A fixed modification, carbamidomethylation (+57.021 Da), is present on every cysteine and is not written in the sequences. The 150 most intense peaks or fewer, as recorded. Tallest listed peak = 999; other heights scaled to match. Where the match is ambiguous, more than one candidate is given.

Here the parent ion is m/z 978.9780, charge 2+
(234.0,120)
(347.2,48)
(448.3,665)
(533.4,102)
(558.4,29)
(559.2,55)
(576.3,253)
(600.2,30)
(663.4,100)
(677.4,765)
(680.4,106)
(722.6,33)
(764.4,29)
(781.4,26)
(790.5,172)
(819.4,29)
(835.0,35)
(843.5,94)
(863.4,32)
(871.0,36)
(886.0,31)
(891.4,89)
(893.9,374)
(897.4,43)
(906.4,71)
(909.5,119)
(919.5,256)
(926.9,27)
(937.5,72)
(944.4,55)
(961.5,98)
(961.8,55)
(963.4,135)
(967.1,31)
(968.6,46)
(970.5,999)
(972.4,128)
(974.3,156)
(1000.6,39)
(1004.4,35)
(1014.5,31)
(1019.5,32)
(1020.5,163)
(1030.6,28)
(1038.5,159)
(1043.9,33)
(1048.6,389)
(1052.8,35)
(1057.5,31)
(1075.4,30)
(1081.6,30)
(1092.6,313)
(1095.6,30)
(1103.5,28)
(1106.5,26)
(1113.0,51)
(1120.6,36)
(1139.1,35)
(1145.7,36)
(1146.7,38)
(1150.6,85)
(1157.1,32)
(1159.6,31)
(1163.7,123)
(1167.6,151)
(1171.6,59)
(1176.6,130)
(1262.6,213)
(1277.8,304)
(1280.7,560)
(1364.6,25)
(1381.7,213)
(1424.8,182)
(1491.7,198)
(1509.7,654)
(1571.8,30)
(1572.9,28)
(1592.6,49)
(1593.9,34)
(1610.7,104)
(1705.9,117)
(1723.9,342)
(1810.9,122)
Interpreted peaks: 234.0 is y2; 347.2 is y3; 448.3 is y4; 533.4 is b5; 558.4 is y5-H2O; 559.2 is y5-NH3; 576.3 is y5; 663.4 is b6-NH3; 677.4 is y6; 680.4 is b6; 764.4 is b7-NH3; 781.4 is b7; 790.5 is y7; 843.5 is y14^2+; 891.4 is b8-H2O; 893.9 is y15^2+; 909.5 is b8; 919.5 is y8; 1020.5 is b9-H2O; 1030.6 is y9-H2O; 1038.5 is b9; 1048.6 is y9; 1150.6 is b10-NH3; 1159.6 is y10-NH3; 1167.6 is b10; 1176.6 is y10; 1262.6 is b11-H2O; 1277.8 is y11; 1280.7 is b11; 1364.6 is b12-NH3; 1381.7 is b12; 1424.8 is y12; 1491.7 is b13-H2O; 1509.7 is b13; 1571.8 is y13; 1572.9 is y13 isotope; 1610.7 is b14; 1705.9 is b15-H2O; 1723.9 is b15; 1810.9 is b16
Possible sequences:
1. GITNFFTQEEITQTLSK, probability 99%
Mods: none; Chemical formula: C87H137N21O30; Calculated monoisotopic mass: 1955.9840 Da; Bonds covered: 15 of 16; Organism: Desulfococcus multivorans; Measured neutral mass: 1955.941 Da; Stretches of unproven order: G1-I2

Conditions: The biological material was derived from Desulfococcus multivorans DSM 2059. The digestion used trypsin. Measurements were performed with Bruker Daltonics amaZon series as the instrument. Expect fragment mass errors of up to 0.5 m/z.